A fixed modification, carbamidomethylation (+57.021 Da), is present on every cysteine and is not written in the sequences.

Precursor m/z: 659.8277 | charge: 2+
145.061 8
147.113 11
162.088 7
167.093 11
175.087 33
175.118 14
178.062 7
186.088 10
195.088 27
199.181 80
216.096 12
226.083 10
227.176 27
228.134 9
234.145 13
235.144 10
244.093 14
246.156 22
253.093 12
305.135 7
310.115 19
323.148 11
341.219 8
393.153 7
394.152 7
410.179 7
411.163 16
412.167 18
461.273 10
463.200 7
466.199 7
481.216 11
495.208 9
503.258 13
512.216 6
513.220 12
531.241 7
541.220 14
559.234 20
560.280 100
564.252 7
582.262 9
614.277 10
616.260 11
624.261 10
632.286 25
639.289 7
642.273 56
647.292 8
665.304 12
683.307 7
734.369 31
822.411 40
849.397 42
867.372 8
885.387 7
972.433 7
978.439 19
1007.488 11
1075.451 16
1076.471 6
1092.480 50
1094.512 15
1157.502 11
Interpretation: LLNEDGSENLSK
Certainty: confident, 99%
Modified residues: none
Elemental formula: C54H91N15O23
Precursor error: -0.3 ppm
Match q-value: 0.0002
Measured neutral mass: 1317.641 Da
Identified fragments:
145.061 8 none
147.113 11 y1
162.088 7 none
167.093 11 none
175.087 33 none
175.118 14 none
178.062 7 none
186.088 10 none
195.088 27 none
199.181 80 a2
216.096 12 none
226.083 10 none
227.176 27 b2
228.134 9 none
234.145 13 y2
235.144 10 none
244.093 14 none
246.156 22 none
253.093 12 none
305.135 7 none
310.115 19 none
323.148 11 none
341.219 8 b3
393.153 7 none
394.152 7 none
410.179 7 none
411.163 16 none
412.167 18 none
461.273 10 y4
463.200 7 none
466.199 7 none
481.216 11 none
495.208 9 none
503.258 13 none
512.216 6 none
513.220 12 none
531.241 7 none
541.220 14 none
559.234 20 none
560.280 100 none
564.252 7 none
582.262 9 none
614.277 10 none
616.260 11 none
624.261 10 none
632.286 25 none
639.289 7 none
642.273 56 none
647.292 8 none
665.304 12 none
683.307 7 none
734.369 31 y7
822.411 40 none
849.397 42 y8
867.372 8 none
885.387 7 none
972.433 7 b9
978.439 19 y9
1007.488 11 none
1075.451 16 y10-NH3
1076.471 6 none
1092.480 50 y10
1094.512 15 none
1157.502 11 none

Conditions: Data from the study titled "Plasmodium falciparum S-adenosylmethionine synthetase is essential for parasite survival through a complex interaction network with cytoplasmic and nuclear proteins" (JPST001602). The proteins underwent trypsin digestion. The technique used to fragment the peptides was HCD.